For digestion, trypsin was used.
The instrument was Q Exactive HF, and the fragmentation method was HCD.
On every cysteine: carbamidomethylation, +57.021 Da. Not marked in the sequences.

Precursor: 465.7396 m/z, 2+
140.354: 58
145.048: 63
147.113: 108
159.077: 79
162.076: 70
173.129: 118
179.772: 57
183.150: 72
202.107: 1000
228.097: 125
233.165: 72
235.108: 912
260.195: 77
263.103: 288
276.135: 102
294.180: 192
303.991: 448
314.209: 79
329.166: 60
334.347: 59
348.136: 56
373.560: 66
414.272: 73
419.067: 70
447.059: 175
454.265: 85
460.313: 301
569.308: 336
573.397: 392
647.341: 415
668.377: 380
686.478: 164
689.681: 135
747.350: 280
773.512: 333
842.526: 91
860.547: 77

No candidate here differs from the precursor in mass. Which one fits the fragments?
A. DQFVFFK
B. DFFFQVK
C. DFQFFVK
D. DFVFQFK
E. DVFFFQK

D
b and y ions matched to peaks: 2 for A, 3 for B, 3 for C, 5 for D and 2 for E.

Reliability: very strong
Marked peaks:
ion	m/z
a2	235.108
y5	668.377
y4	569.308
b2	263.103
y2	294.180
y1	147.113
Likely co-fragmented peptide: ASSLISLLK, 2+, precursor 466.29. Ions: b2 159.077, y2 260.195, y4 460.313, y5 573.397, y6 686.478, y7 773.512, y8 860.547